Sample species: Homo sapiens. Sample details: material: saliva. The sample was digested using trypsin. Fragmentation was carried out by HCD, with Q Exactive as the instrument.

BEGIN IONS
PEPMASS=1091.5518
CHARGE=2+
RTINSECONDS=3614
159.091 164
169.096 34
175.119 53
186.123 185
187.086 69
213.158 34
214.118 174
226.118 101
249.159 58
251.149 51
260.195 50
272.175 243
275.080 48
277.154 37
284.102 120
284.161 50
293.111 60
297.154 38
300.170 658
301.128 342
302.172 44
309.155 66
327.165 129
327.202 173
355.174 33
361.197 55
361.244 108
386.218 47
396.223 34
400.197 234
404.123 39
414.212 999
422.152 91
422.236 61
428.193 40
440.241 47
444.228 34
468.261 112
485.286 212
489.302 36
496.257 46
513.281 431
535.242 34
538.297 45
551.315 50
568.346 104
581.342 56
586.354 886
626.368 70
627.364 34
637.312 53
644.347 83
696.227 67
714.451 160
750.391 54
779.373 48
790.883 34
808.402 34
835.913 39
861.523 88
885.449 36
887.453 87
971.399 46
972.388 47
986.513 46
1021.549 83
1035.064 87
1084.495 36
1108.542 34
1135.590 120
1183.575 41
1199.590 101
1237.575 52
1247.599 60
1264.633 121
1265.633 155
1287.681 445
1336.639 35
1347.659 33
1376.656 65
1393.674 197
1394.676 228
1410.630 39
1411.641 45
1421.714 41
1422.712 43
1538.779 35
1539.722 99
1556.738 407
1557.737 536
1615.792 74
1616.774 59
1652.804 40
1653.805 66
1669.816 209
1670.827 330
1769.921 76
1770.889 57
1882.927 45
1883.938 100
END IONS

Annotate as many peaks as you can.
b3 = 414.212; y5 = 586.354; b2 = 300.170; y12 isotope = 1557.737; b4 = 513.281; y12 = 1556.738; int WN = 301.128; y13 isotope = 1670.827; a2 = 272.175; int WNV = 400.197; y11 isotope = 1394.676; a4 = 485.286; y13 = 1669.816; y11 = 1393.674; int NV-CO = 186.123; int NV = 214.118; int NVI = 327.202; imm W = 159.091; y6 = 714.451; y10 isotope = 1265.633; int PQT = 327.165; y10 = 1264.633; y9 = 1135.590; y3 = 361.244; y5-H2O = 568.346; int PQ = 226.118; y15 isotope = 1883.938; y12-NH3 = 1539.722; int YEE = 422.152; y7 = 861.523; y8 = 1021.549; b5 = 626.368; y13-NH3 isotope = 1653.805; int PQT-H2O = 309.155; y11-NH3 = 1376.656; int YE = 293.111; y10-NH3 = 1247.599; int IY-CO = 249.159; y2 = 260.195; int NC[+57.0215] = 275.080; a3 = 386.218; b4-NH3 = 496.257; y15 = 1882.927; y13-NH3 = 1652.804; int ENC[+57.0215] = 404.123; int IY = 277.154; y4 = 489.302; int IYEE = 535.242; int VI = 213.158

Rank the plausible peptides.
IWNVIYEENC[+57.0215]FKPQTIK (very high)

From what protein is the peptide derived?
ERO1-like protein alpha (ERO1A, Q96HE7), residues 199 to 215.